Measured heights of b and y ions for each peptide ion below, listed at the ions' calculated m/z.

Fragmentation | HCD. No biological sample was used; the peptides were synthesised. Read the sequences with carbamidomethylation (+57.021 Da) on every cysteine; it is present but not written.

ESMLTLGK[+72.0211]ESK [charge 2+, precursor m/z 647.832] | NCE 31
<pre>
147.113 : 41 y1
217.082 : 65 b2
234.145 : 22 y2
348.122 : 24 b3
363.187 : 11 y3
474.274 : 9 y8^2
563.304 : 17 y4
620.325 : 84 y5
675.338 : 3 b6
733.409 : 40 y6
834.457 : 100 y7
932.476 : 2 b8
947.541 : 30 y8
1061.518 : 1 b9
1078.581 : 10 y9
</pre>

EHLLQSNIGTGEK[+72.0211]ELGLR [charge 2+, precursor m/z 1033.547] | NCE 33
<pre>
175.119 : 18 y1
267.109 : 84 b2
288.203 : 3 y2
345.224 : 8 y3
380.193 : 100 b3
458.309 : 12 y4
493.277 : 15 b4
587.351 : 4 y5
621.336 : 13 b5
787.467 : 13 y6
822.410 : 9 b7
935.495 : 6 b8
969.026 : 4 y17^2
973.531 : 13 y8
1074.579 : 15 y9
1131.600 : 81 y10
1244.684 : 19 y11
1358.727 : 23 y12
1445.759 : 60 y13
1573.818 : 46 y14
1686.902 : 36 y15
1799.986 : 17 y16
</pre>

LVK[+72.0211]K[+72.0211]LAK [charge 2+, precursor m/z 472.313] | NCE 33
<pre>
147.113 : 14 y1
213.160 : 9 b2
218.150 : 21 y2
307.200 : 1 b4^2
331.234 : 18 y3
366.237 : 6 y5^2
413.276 : 7 b3
415.771 : 9 y6^2
531.350 : 30 y4
613.392 : 6 b4
726.476 : 1 b5
731.466 : 100 y5
797.513 : 1 b6
830.535 : 41 y6
</pre>

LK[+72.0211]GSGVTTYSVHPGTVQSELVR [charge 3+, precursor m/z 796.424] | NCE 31
<pre>
175.119 : 24 y1
258.145 : 11 b5^2
274.187 : 1 y2
302.177 : 4 y5^2
314.207 : 87 b2
371.229 : 16 b3
387.271 : 4 y3
458.261 : 6 b4
466.264 : 9 y8^2
515.282 : 1 b5
533.774 : 1 b10^2
543.301 : 14 y10^2
611.831 : 18 y11^2
614.351 : 5 b6
651.838 : 1 b12^2
700.364 : 1 b13^2
704.881 : 9 y13^2
715.398 : 1 b7
731.405 : 5 y6
779.399 : 15 b15^2
786.412 : 7 y14^2
828.933 : 3 b16^2
830.473 : 4 y7
836.936 : 8 y15^2
887.460 : 32 y16^2
931.521 : 1 y8
936.994 : 3 y17^2
965.505 : 9 y18^2
979.509 : 4 b9
988.542 : 7 y9
1001.000 : 4 b19^2
1009.021 : 21 y19^2
1037.532 : 100 y20^2
1085.595 : 94 y10
1137.590 : 12 y21^2
1165.610 : 1 b11
1222.654 : 33 y11
1302.669 : 1 b12
1321.722 : 5 y12
1408.754 : 7 y13
1571.818 : 2 y14
1656.859 : 1 b16
1672.865 : 2 y15
1773.913 : 1 y16
1871.950 : 1 b18
</pre>

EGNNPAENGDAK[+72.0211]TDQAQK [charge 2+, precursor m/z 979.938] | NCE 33
<pre>
147.113 : 22 y1
187.071 : 6 b2
275.171 : 22 y2
301.114 : 24 b3
346.208 : 41 y3
415.157 : 24 b4
474.267 : 57 y4
512.210 : 5 b5
583.247 : 12 b6
589.294 : 56 y5
690.342 : 98 y6
712.290 : 10 b7
724.337 : 2 y13^2
772.863 : 60 y14^2
826.333 : 3 b8
883.354 : 2 b9
890.458 : 48 y7
961.495 : 75 y8
998.381 : 2 b10
1069.418 : 3 b11
1076.522 : 27 y9
1133.543 : 85 y10
1247.586 : 100 y11
1269.534 : 2 b12
1370.582 : 2 b13
1376.629 : 63 y12
1447.666 : 32 y13
1544.719 : 87 y14
1658.762 : 3 y15
</pre>

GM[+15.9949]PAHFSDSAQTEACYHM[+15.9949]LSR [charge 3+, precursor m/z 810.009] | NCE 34
<pre>
175.119 : 100 y1
205.064 : 71 b2
262.151 : 50 y2
373.154 : 21 b4
375.235 : 37 y3
522.270 : 39 y4
659.329 : 59 y5
822.393 : 31 y6
946.372 : 23 b9
1017.409 : 37 b10
1053.460 : 27 y8
1145.468 : 21 b11
</pre>

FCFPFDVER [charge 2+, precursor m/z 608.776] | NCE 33
<pre>
175.119 : 14 y1
304.162 : 15 y2
308.106 : 36 b2
381.693 : 15 y6^2
403.230 : 22 y3
455.175 : 2 b3
455.227 : 3 y7^2
518.257 : 7 y4
665.325 : 11 y5
762.378 : 100 y6
909.446 : 66 y7
1069.477 : 6 y8
</pre>

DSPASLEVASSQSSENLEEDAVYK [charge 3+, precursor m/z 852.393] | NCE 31
<pre>
147.113 : 51 y1
203.066 : 21 b2
300.119 : 13 b3
310.176 : 89 y2
409.245 : 61 y3
458.188 : 11 b5
480.282 : 25 y4
595.309 : 40 y5
692.317 : 12 y12^2
700.315 : 40 b7
724.351 : 56 y6
799.383 : 100 b8
870.420 : 23 b9
966.478 : 48 y8
1080.521 : 74 y9
1172.543 : 2 b12
1209.563 : 8 y10
1296.595 : 19 y11
1383.627 : 53 y12
1511.686 : 4 y13
1685.750 : 8 y15
</pre>

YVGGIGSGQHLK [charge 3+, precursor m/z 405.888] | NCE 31
<pre>
147.113 : 90 y1
260.197 : 23 y2
263.139 : 23 b2
335.188 : 7 y6^2
363.698 : 32 y7^2
397.256 : 13 y3
448.751 : 15 y9^2
477.262 : 35 y10^2
490.266 : 1 b5
525.314 : 7 y4
526.796 : 6 y11^2
535.275 : 1 b11^2
547.287 : 7 b6
582.336 : 23 y5
634.320 : 10 b7
669.368 : 29 y6
726.389 : 100 y7
839.473 : 4 y8
896.495 : 2 y9
953.516 : 4 y10
</pre>

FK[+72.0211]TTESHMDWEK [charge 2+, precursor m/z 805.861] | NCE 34
<pre>
147.113 : 32 y1
276.155 : 19 y2
348.192 : 66 b2
449.239 : 18 b3
462.235 : 33 y3
577.262 : 17 y4
708.302 : 23 y5
732.327 : 11 y11^2
845.361 : 17 y6
932.393 : 31 y7
1061.436 : 15 y8
1149.488 : 17 b9
1162.483 : 32 y9
1263.531 : 100 y10
1335.567 : 15 b10
1464.610 : 9 b11
</pre>

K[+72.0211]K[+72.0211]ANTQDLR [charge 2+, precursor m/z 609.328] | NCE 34
<pre>
175.119 : 13 y1
288.203 : 41 y2
401.239 : 20 b2
403.230 : 5 y3
472.277 : 10 b3
509.270 : 2 y8^2
531.289 : 5 y4
586.320 : 2 b4
632.336 : 9 y5
687.367 : 1 b5
746.379 : 28 y6
817.416 : 100 y7
930.453 : 2 b7
1017.532 : 30 y8
</pre>

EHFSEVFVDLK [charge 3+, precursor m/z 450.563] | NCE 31
<pre>
147.113 : 49 y1
237.650 : 1 y4^2
251.108 : 2 b4^2
260.197 : 85 y2
267.109 : 46 b2
311.184 : 20 y5^2
315.630 : 2 b5^2
375.224 : 45 y3
414.177 : 36 b3
425.239 : 1 y7^2
438.698 : 1 b7^2
474.292 : 67 y4
501.209 : 17 b4
621.361 : 100 y5
630.252 : 64 b5
720.429 : 8 y6
729.320 : 39 b6
876.389 : 6 b7
975.457 : 1 b8
</pre>

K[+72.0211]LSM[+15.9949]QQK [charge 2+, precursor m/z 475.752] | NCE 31
<pre>
147.113 : 14 y1
275.171 : 8 y2
275.636 : 1 y4^2
314.207 : 19 b2
319.152 : 1 y5^2
338.670 : 2 b5^2
401.239 : 10 b3
403.230 : 7 y3
548.275 : 3 b4
550.265 : 6 y4
637.297 : 100 y5
676.333 : 2 b5
750.381 : 28 y6
804.392 : 1 b6
</pre>